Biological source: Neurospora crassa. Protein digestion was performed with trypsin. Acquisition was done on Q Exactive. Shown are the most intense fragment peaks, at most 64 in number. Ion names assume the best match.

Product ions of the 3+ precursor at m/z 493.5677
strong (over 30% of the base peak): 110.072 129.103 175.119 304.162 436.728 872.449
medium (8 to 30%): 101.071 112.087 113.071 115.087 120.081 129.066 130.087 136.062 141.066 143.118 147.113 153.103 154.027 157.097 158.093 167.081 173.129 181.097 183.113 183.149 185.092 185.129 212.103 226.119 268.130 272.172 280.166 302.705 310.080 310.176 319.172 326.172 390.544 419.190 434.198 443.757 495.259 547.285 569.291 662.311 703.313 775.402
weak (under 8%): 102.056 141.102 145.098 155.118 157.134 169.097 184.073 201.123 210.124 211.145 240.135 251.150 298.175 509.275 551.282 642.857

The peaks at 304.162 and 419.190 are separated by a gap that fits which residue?
The peaks are 115.028 apart, matching aspartate (D) with residue mass 115.027.

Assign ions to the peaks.
304.162 [y2], 872.449 [y7], 436.728 [y7 2+], 175.119 [y1], 212.103 [b3-H3PO4], 662.311 [y5], 547.285 [y4], 419.190 [y3], 112.087 [imm(R-NH3)], 280.166 [int(PSL-H2O)], 310.080 [b3], 775.402 [y6], 129.066 [b2], 390.544 [y10 3+], 101.071 [a2], 569.291 [int(PLDKD)], 158.093 [y1-NH3], 326.172 [int(PLD)], 509.275 [b6-H3PO4], 102.056 [imm(E)], 298.175 [int(PSL)]

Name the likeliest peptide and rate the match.
- AGT(ph)PSLPLDKDER (very likely)